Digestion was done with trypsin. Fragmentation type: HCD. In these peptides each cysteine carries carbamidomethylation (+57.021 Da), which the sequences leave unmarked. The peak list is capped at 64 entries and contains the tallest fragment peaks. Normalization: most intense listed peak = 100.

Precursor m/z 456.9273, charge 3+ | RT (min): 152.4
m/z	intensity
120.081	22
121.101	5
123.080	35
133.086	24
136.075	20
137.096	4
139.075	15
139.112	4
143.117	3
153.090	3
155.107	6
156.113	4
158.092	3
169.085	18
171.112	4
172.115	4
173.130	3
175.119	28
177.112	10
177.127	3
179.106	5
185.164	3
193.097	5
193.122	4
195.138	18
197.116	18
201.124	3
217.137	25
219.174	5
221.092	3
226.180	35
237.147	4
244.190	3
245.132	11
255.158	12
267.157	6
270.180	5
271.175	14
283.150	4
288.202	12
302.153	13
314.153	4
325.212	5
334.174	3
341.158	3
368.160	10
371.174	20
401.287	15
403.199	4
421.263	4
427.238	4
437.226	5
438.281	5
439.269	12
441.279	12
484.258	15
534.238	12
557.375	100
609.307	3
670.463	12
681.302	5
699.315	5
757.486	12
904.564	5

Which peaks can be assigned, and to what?
imm F (120.081), imm Y (136.075), internal-LG-CO (143.117), y1-NH3 (158.092), internal-LG (171.112), internal-SL-CO (173.130), y1 (175.119), internal-GY-CO (193.097), internal-SL (201.124), a2 (217.137), internal-GY (221.092), b2 (245.132), internal-LVG (270.180), y2-NH3 (271.175), y2 (288.202), b3 (302.153), internal-LGY (334.174), internal-GYF (368.160), y3 (401.287), y4-NH3 (441.279), y5 (557.375), y6 (670.463), b6-H2O (681.302), b6 (699.315), y7 (757.486), y8 (904.564)

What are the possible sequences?
#1 MLGYFSLVGLLR, probability 99%

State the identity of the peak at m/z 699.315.
m/z 699.315 corresponds to b6, i.e. the first 6 residues (MLGYFS), charge 1+.

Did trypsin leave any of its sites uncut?
No missed cleavages.